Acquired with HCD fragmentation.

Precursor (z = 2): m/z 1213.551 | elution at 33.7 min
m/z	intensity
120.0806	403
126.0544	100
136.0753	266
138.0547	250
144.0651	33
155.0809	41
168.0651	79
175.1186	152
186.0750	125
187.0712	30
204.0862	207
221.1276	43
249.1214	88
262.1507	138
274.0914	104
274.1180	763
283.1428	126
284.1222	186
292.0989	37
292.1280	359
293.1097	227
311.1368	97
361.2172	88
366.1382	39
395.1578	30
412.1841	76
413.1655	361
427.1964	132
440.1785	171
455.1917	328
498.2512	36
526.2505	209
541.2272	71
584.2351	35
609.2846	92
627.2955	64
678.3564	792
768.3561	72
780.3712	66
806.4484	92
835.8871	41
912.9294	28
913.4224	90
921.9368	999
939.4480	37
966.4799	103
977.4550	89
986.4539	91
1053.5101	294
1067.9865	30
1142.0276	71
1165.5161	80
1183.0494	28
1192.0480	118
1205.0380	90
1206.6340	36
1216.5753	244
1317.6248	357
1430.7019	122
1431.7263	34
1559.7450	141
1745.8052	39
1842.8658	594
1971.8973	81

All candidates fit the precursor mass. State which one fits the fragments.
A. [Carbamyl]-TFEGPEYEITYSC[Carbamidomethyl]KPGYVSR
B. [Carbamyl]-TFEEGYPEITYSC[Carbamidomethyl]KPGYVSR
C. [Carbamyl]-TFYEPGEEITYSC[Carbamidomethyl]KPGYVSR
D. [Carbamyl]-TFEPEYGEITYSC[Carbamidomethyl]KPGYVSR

Choice C ([Carbamyl]-TFYEPGEEITYSC[Carbamidomethyl]KPGYVSR).

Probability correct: 0.99
Matched peaks: 120.0806 [immonium F], 136.0753 [immonium Y], 155.0809 [int PG], 175.1186 [y1], 187.0712 [int GE], 262.1507 [y2], 274.1180 [b2-H2O], 283.1428 [int FY-CO], 284.1222 [int EPG], 292.1280 [b2], 293.1097 [int YE], 311.1368 [int FY], 361.2172 [y3], 413.1655 [int EPGE], 427.1964 [a3], 440.1785 [int FYE], 455.1917 [b3], 526.2505 [int PGEEI], 584.2351 [b4], 627.2955 [int PGEEIT], 678.3564 [y6], 780.3712 [y13²⁺], 806.4484 [y7], 835.8871 [y14-H2O²⁺], 912.9294 [y16-H2O²⁺], 913.4224 [y16-NH3²⁺], 921.9368 [y16²⁺], 966.4799 [y8], 977.4550 [y17-H2O²⁺], 986.4539 [y17²⁺], 1053.5101 [y9], 1067.9865 [y18²⁺], 1205.0380 [precursor-NH3²⁺], 1216.5753 [y10], 1317.6248 [y11], 1430.7019 [y12], 1559.7450 [y13], 1745.8052 [y15], 1842.8658 [y16], 1971.8973 [y17]